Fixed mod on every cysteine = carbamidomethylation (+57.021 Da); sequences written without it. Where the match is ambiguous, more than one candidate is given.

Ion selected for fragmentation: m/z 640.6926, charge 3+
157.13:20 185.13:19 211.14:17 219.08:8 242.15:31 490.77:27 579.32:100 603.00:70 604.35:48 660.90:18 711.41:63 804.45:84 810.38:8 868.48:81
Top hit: LAGAGETIKVPSVGDRPPR
ID confidence: very likely
Other contenders: none in contention
Modifications: none | Chemical formula: C83H142N26O26 | Error: -1.5 ppm | Explained intensity: 94% | From protein: Cell division protein FtsA (ftsA, Q88N72) | Species: Pseudomonas putida
Peaks accounted for:
a_2 157.13
b_2 185.13
b_3 242.15
y_9++ 490.77
y_17+++ 579.32
y_18+++ 603.00
y_11++ 604.35
y_12++ 660.90
y_13++ 711.41
y_15++ 804.45
y_17++ 868.48

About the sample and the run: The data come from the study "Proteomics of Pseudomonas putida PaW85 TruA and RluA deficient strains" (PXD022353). The sample comes from Pseudomonas putida KT2440. The sample: strain: PaW85 (KT2440 isogenic); material: whole cells; genotype: truA deletion; medium: M9 glucose + casamino acids; time: mid-log phase. Cleavage enzyme: trypsin. What were the spectra measured on? LTQ Orbitrap XL.